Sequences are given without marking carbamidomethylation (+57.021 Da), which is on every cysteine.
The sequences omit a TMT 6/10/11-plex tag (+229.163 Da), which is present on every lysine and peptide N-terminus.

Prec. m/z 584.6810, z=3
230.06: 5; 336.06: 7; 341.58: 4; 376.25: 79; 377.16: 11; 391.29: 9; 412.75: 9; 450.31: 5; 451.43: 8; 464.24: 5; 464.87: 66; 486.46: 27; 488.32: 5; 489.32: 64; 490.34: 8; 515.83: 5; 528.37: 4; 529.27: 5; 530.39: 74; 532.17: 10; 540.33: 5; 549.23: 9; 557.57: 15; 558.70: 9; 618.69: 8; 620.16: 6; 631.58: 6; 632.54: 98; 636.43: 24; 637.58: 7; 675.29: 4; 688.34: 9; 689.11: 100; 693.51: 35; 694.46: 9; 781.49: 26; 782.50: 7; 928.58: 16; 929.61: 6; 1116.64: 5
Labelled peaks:
376.25,y1+ +K
489.32,y2+ +I
636.43,y3+ +F
693.51,y4+ +G
412.75,y5++ +M
486.46,y6++ +F
781.49,b6+
391.29,b6++
928.58,b7+ +F
464.87,b7++
530.39,b8++ +M
1116.64,b9+ +G
632.54,b10++ +F
689.11,b11++ +I
377.16,y1+ M+1
490.34,y2+ M+1
637.58,y3+ M+1
694.46,y4+ M+1
782.50,b6+ M+1
929.61,b7+ M+1
Ranked matches:
* AANVPVFMGFIK | 99%
Mods: only the fixed ones; Formula: C78[13C]8H136N16[15N]2O18S; Theoretical neutral mass: 1751.0210 Da; Precursor mass error: +0.1 ppm; Matched intensity: 83%; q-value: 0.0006; Measured neutral mass: 1751.021 Da

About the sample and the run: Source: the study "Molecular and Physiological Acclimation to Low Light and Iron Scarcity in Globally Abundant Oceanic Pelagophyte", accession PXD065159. The sample comes from Pelagomonas calceolata. The sample: strain: CCMP1756; material: cells; medium: Aquil synthetic seawater; mixed conditions: iron replete, deplete and resupply at high and low light, day and night, plus pooled reference; fraction: 4. Proteins were proteolysed with trypsin. Peptides were fragmented with CID and the spectra were recorded on LTQ Orbitrap Velos. The fragment scans are low resolution (about ±0.5 m/z).